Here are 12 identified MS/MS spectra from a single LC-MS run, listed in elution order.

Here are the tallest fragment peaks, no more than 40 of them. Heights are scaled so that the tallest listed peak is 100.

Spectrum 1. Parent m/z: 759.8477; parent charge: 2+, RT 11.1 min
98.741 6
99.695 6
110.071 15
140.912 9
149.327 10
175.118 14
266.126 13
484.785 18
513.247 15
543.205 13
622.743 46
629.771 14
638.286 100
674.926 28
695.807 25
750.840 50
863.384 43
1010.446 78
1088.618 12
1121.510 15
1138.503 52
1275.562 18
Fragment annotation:
y1	175.12
y7	863.38
y8	1010.45
y9	1138.50
y10	1275.56
y10++	638.29
y10-NH3++	629.77
p-H2O++	750.84
int HQ	266.13
H immonium	110.07
Interpretation: KDHQFTQQNC[Carbamidomethyl]GR
Reliability: firm
Lower-ranked matches: n/a
Modified residues: carbamidomethylation on C10 | Matched intensity: 66% | From protein: MIR domain-containing protein (TGME49_228630, S8GFY7) | Species: Toxoplasma gondii

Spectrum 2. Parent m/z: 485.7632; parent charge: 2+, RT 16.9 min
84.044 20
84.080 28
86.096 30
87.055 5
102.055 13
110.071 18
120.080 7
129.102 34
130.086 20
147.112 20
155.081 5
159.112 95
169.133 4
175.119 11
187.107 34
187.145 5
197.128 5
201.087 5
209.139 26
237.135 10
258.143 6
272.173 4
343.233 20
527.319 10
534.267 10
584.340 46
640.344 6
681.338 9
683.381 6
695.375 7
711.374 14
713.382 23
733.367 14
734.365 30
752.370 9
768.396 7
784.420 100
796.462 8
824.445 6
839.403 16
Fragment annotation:
y1	147.11
y3	343.23
y5	527.32
y6	584.34
y7	713.38
y8	784.42
b2	187.11
b3	258.14
y1-H2O	129.10
y1-NH3	130.09
y7-H2O	695.38
a2	159.11
int GP	155.08
int PV-CO	169.13
int PV	197.13
int AE	201.09
E-H2O immonium	84.04
K-NH3 immonium	84.08
E immonium	102.06
Interpretation: SVAEGPSPVK
Reliability: firm
Lower-ranked matches: n/a
Modified residues: none | Matched intensity: 66% | From protein: Transmembrane protein (TGME49_272370, S8F1T1) | Species: Toxoplasma gondii

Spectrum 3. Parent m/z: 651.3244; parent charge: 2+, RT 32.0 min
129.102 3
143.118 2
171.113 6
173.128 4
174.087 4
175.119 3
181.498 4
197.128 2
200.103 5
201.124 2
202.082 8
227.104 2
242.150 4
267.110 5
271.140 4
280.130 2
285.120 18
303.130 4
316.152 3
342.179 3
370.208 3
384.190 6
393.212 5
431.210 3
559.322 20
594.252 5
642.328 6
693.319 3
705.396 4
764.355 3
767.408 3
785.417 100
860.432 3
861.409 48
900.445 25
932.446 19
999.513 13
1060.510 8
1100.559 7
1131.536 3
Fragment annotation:
y1	175.12
y4	594.25
y5	693.32
y6	764.36
y7	861.41
y7++	431.21
y8	932.45
y9	1060.51
y10	1131.54
b2	171.11
b3	242.15
b4	370.21
a2	143.12
p-H2O++	642.33
int AAQ	271.14
int AAQA	342.18
Interpretation: VAAQAPAVVC[Carbamidomethyl]C[Carbamidomethyl]R
Reliability: firm
Lower-ranked matches: n/a
Modified residues: carbamidomethylation on C10 and carbamidomethylation on C11 | Matched intensity: 33% | From protein: Phospholipid-transporting ATPase (TGME49_224190, S8EX48) | Species: Toxoplasma gondii

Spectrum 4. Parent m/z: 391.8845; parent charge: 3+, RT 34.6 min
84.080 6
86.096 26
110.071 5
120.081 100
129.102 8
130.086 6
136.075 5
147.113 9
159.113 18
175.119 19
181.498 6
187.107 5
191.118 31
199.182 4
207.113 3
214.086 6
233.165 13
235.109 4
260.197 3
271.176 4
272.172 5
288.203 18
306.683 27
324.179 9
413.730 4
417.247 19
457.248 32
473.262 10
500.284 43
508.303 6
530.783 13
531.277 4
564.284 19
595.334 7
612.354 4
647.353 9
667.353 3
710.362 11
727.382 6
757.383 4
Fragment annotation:
y1	175.12
y2	272.17
y5	612.35
y5++	306.68
y6	727.38
y7++	413.73
y8++	457.25
y9++	530.78
y4-NH3	508.30
y5-NH3	595.33
y6-NH3	710.36
a2	233.17
int SV-CO	159.11
int SV	187.11
int FS-CO	207.11
int FS	235.11
L/I immonium	86.10
F immonium	120.08
Interpretation: LFSVDSPRPR
Reliability: firm
Lower-ranked matches: n/a
Modified residues: none | Matched intensity: 57% | From protein: Phosphatidylinositol transfer protein (TGME49_289570, S8EWX9) | Species: Toxoplasma gondii

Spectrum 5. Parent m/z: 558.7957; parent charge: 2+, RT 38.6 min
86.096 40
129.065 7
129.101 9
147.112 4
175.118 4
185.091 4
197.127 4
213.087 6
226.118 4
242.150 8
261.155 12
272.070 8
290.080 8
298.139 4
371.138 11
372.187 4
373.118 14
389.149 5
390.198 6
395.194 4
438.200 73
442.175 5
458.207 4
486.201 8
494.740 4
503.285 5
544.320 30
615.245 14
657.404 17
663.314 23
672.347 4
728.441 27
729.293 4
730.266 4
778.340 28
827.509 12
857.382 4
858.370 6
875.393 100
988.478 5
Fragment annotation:
y1	175.12
y6	544.32
y7	657.40
y8	728.44
y9	827.51
b2	290.08
b3	389.15
b2-H2O	272.07
b3-H2O	371.14
b4-H2O	442.18
L/I immonium	86.10
Interpretation: EC[Carbamidomethyl]VAIGAAVAR
Reliability: firm
Lower-ranked matches: n/a
Modified residues: carbamidomethylation on C2 | Matched intensity: 31% | From protein: Uncharacterized protein (TGME49_287180, S8F8A7) | Species: Toxoplasma gondii
Another precursor seems to contribute: GALPDC[Carbamidomethyl]LENK, 2+, precursor 558.77. Ions: b2 129.07, y1 147.11, b3 242.15, y2 261.16, y3 390.20, y4 503.29, y5 663.31, y6 778.34, y7 875.39, y8 988.48

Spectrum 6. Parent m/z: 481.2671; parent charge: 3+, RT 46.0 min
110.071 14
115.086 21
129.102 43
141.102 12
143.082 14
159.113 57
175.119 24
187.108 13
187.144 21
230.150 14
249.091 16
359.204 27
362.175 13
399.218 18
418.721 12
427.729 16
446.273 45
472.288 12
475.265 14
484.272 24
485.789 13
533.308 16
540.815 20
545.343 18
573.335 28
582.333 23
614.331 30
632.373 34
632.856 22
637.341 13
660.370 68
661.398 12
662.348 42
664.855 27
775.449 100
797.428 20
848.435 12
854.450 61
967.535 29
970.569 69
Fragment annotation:
y1	175.12
y3	359.20
y4	472.29
y5	573.34
y6	660.37
y7	797.43
y7++	399.22
y8	854.45
y8++	427.73
y9	967.54
y9++	484.27
y10++	540.82
y11++	614.33
y12++	664.86
b3	362.18
b4	475.27
y8-H2O++	418.72
y11-CH4SO++	582.33
y12-CH4SO++	632.86
a2	187.14
int TM[Oxidation]	249.09
H immonium	110.07
Interpretation: LTM[Oxidation]LLGHSTLPSR
Reliability: firm
Lower-ranked matches: n/a
Modified residues: oxidation on M3 | Matched intensity: 50% | From protein: Eukaryotic initiation factor-3 subunit 10, putative (TGME49_201680, S8GP08) | Species: Toxoplasma gondii
Another precursor seems to contribute: AAVTKPGALSVSALR, 3+, precursor 480.96. Ions: b2 143.08, y4 446.27, y5 545.34, y6 632.37, y10 970.57

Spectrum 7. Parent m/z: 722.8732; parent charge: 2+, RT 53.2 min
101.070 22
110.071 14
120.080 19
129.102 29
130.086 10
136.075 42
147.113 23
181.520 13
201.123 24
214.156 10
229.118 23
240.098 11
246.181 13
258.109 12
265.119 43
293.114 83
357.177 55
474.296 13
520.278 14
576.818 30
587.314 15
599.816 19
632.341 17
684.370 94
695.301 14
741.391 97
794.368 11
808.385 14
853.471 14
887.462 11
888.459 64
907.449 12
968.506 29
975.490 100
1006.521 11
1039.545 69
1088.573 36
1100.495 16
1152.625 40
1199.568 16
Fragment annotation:
y1	147.11
y7	587.31
y8	684.37
y9	741.39
y10	888.46
y11	975.49
y12	1088.57
b2	229.12
b3	357.18
y1-H2O	129.10
y1-NH3	130.09
y13-H2O++	599.82
a2	201.12
int EQ-H2O	240.10
int EQ	258.11
Q immonium	101.07
F immonium	120.08
Interpretation: VEQLSFGPPGSGAAK
Reliability: firm
Lower-ranked matches: n/a
Modified residues: none | Matched intensity: 54% | From protein: Acetyltransferase, GNAT family protein (TGME49_219250, S8FZH0) | Species: Toxoplasma gondii

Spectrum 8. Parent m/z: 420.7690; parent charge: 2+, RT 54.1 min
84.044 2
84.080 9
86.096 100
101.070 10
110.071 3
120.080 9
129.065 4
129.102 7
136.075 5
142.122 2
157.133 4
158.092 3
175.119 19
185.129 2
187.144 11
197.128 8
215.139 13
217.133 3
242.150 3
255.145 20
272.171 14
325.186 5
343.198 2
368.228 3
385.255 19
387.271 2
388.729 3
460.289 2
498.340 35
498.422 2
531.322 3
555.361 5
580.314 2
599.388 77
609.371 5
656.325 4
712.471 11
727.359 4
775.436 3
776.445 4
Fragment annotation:
y1	175.12
y2	272.17
y3	385.26
y4	498.34
y5	599.39
y6	712.47
b2	129.07
b3	242.15
b4	343.20
y1-NH3	158.09
y2-NH3	255.15
y3-NH3	368.23
b4-H2O	325.19
a2	101.07
int AI-CO	157.13
int AI	185.13
int IT-CO	187.14
int IT-H2O	197.13
int IT	215.14
L/I immonium	86.10
Interpretation: GAITLLPR
Reliability: firm
Lower-ranked matches: n/a
Modified residues: none | Matched intensity: 82% | From protein: Uncharacterized protein (TGME49_267650, S8EYV4) | Species: Toxoplasma gondii

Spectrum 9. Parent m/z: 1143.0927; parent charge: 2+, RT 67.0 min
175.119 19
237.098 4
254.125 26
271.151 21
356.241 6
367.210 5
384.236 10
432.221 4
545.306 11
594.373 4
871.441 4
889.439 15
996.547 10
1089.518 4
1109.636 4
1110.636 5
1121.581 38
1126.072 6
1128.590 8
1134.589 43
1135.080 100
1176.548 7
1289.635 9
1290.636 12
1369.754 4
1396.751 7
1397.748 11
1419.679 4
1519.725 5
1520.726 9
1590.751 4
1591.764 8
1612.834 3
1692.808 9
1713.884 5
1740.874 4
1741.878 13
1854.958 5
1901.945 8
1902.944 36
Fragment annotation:
y1	175.12
y3	432.22
y4	545.31
y7	889.44
y9	1089.52
y10	1176.55
y11	1289.64
y13	1519.73
y14	1590.75
y17	1901.95
b2	271.15
b3	384.24
b5	594.37
b9	996.55
b10	1109.64
b13	1396.75
b16	1740.87
b2-NH3	254.13
b3-NH3	367.21
a3	356.24
b10 M+1	1110.64
y11 M+1	1290.64
y13 M+1	1520.73
Interpretation: NRIPLTATELSAESQEIQER
Reliability: firm
Lower-ranked matches: n/a
Modified residues: none | Matched intensity: 41% | From protein: Mitochondrial association factor 1 form a1 (MAF1a1, S8GJB7) | Species: Toxoplasma gondii

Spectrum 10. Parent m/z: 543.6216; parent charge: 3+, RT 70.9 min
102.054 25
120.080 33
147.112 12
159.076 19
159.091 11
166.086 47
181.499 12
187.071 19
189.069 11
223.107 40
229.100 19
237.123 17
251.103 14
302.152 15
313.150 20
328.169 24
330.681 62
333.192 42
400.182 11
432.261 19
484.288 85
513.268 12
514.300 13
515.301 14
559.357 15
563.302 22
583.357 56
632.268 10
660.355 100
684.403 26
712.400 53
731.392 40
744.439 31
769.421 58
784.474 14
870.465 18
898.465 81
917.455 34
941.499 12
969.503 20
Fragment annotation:
y1	147.11
y2	333.19
y3	432.26
y4	563.30
y5	660.36
y5++	330.68
y6	731.39
y8	917.46
b4	484.29
b5	583.36
b6	712.40
b7	769.42
b8	898.47
b9	969.50
a6	684.40
a8	870.47
int EG-CO	159.08
int EG	187.07
int PM	229.10
int PMV	328.17
E immonium	102.05
W immonium	159.09
Interpretation: IRVDVEGEAPMVWK
Reliability: firm
Lower-ranked matches: n/a
Modified residues: none | Matched intensity: 71% | From protein: Uncharacterized protein (TGME49_250820, A0A125YIE5) | Species: Toxoplasma gondii

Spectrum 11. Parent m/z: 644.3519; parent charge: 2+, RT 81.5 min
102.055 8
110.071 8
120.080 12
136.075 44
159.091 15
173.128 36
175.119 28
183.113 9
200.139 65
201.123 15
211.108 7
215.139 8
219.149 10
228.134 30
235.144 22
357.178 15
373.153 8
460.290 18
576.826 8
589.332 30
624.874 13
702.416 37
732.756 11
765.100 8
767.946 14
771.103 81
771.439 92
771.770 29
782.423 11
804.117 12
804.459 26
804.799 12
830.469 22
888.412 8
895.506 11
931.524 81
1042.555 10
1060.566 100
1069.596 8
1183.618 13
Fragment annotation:
y1	175.12
y4	460.29
y5	589.33
y6	702.42
y7	830.47
y8	931.52
y9	1060.57
b2	228.13
b3	357.18
y9-H2O	1042.56
b2-NH3	211.11
a2	200.14
int LT	215.14
E immonium	102.06
Interpretation: NLETQLEALTR
Reliability: firm
Lower-ranked matches: n/a
Modified residues: none | Matched intensity: 46% | From protein: Uncharacterized protein (TGME49_222350, S8GJP0) | Species: Toxoplasma gondii

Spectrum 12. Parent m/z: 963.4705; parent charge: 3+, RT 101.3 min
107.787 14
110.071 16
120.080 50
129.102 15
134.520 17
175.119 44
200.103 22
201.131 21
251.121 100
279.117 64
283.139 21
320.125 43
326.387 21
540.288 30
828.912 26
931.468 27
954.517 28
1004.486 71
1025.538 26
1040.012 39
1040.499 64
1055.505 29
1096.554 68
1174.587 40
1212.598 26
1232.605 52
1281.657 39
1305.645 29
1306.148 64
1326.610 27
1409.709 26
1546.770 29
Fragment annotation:
y1	175.12
y4	540.29
y8	954.52
y9	1025.54
y11	1281.66
y12	1409.71
y13	1546.77
y17++	1004.49
y18++	1040.01
y19++	1096.55
y21++	1174.59
y23++	1305.65
b2	279.12
y14-H2O++	828.91
a2	251.12
int QA	200.10
int FDG	320.13
H immonium	110.07
F immonium	120.08
y23++ M+1	1306.15
Interpretation: MFFDGVLAFADQHQQQAEATLHLDR
Reliability: good
Lower-ranked matches: n/a
Modified residues: none | Matched intensity: 72% | From protein: Rhoptry neck protein RON3 (RON3, S8EX30) | Species: Toxoplasma gondii

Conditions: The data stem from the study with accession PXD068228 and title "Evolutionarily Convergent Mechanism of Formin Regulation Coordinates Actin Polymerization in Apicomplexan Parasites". The sample was obtained from Toxoplasma gondii ME49. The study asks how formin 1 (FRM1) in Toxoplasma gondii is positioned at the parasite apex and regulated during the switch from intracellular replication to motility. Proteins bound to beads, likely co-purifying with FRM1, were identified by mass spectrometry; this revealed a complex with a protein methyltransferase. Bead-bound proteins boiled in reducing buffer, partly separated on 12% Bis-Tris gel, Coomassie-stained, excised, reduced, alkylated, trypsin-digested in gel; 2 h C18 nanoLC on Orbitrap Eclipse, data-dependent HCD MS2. Peptides were produced with trypsin as the protease. Instrument of acquisition: Orbitrap Eclipse.